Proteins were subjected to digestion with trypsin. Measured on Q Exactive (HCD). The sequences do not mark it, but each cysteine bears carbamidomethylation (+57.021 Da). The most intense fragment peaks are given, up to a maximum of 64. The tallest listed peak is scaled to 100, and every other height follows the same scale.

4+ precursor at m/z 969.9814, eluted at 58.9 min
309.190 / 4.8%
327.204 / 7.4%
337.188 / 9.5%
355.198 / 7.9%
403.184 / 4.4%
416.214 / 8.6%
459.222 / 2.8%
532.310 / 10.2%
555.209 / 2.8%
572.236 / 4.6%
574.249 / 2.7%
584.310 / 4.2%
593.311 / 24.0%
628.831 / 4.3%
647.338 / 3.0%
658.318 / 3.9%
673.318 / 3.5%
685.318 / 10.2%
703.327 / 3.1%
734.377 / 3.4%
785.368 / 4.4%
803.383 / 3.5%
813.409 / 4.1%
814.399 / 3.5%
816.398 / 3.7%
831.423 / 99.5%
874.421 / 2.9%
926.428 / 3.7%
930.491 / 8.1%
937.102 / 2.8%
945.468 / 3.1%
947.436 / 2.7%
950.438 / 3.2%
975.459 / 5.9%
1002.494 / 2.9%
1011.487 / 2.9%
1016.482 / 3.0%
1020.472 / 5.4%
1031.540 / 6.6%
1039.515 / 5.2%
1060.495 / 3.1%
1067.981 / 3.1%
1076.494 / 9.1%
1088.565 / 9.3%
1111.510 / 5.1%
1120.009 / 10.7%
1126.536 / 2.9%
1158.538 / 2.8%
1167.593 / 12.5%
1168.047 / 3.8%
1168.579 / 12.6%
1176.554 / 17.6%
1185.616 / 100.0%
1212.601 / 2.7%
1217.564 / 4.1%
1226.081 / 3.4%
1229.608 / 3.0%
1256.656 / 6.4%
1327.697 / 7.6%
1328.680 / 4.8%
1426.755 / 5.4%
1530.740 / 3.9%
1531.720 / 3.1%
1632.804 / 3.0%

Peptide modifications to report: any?
None to report.

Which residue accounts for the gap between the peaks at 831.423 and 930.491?
Taking the difference yields 99.068, in agreement with valine (V), residue mass 99.068.

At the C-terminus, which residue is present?
K (lysine).

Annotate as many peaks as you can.
m/z 532.310: y(5)+
m/z 647.338: y(6)+
m/z 734.377: y(7)+
m/z 831.423: y(8)+
m/z 416.214: y(8)++
m/z 930.491: y(9)+
m/z 1031.540: y(10)+
m/z 1088.565: y(11)+
m/z 1185.616: y(12)+
m/z 593.311: y(12)++
m/z 1256.656: y(13)+
m/z 628.831: y(13)++
m/z 1327.697: y(14)+
m/z 1426.755: y(15)+
m/z 403.184: b(4)+
m/z 803.383: b(8)+
m/z 874.421: b(9)+
m/z 945.468: b(10)+
m/z 1060.495: b(11)+
m/z 1530.740: b(15)+
m/z 816.398: b(16)++
m/z 947.436: b(18)++
m/z 1120.009: b(22)++
m/z 1176.554: b(23)++
m/z 1226.081: b(24)++
m/z 813.409: y(8)-H2O+
m/z 814.399: y(8)-NH3+
m/z 1167.593: y(12)-H2O+
m/z 1168.579: y(12)-NH3+
m/z 584.310: y(12)-H2O++
m/z 785.368: b(8)-H2O+
m/z 1111.510: b(22)-NH3++
m/z 1168.047: b(23)-NH3++
m/z 1217.564: b(24)-NH3++
m/z 327.204: int(NLV)
m/z 355.198: int(PGTV)
m/z 572.236: int(PSDSAN)

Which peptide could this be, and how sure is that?
SISDPTTTAADKNDLTFDSSGNLVVAAPGTVPSDSANIK
Chance of being right: 99%

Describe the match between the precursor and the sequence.
The calculated m/z equals 969.9801; accordingly, the error equals +1.4 ppm.

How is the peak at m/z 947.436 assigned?
m/z 947.436 represents b(18)++, namely the first 18 residues (SISDPTTTAADKNDLTFD), charge 2+.